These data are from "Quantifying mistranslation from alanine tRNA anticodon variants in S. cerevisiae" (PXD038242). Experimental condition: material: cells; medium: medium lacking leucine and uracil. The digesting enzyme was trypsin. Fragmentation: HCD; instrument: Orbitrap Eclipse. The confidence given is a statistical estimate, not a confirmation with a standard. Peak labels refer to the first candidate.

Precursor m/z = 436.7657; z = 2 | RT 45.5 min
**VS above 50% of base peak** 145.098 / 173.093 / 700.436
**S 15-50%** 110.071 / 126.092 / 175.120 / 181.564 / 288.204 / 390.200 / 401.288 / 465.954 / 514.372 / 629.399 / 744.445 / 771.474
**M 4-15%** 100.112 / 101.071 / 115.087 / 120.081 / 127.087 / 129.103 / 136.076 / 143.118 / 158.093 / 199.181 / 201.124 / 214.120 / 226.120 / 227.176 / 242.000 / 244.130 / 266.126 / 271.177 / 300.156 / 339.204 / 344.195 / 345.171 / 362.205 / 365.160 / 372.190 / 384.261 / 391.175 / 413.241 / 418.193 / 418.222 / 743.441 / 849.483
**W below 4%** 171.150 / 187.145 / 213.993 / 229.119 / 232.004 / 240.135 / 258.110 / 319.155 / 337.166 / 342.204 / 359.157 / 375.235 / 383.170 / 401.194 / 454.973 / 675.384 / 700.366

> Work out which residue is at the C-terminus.
R (arginine).

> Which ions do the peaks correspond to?
y6+: 700.436
a2+: 145.098
b2+: 173.093
y4+: 514.372
y5+: 629.399
y1+: 175.120
y7+: 771.474
y3+: 401.288
y2+: 288.204
int(ADI): 300.156
int(IL-CO): 199.181
y2-NH3+: 271.177
y3-NH3+: 384.261
y1-NH3+: 158.093
int(ADIL): 413.241
b3-H2O+: 226.120
b3+: 244.130
int(DI-CO): 201.124
int(IL): 227.176
int(DI): 229.119
int(AAD): 258.110
int(DIL): 342.204
b4+: 359.157

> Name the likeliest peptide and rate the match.
TAADILLR (firm)

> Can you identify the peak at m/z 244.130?
m/z 244.130 is identified as b3+, representing the first 3 residues (TAA), charge 1+.

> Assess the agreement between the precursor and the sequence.
We calculate m/z 436.7636, so the error is +4.7 ppm.

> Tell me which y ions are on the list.
y1, y2, y3, y4, y5, y6 and y7.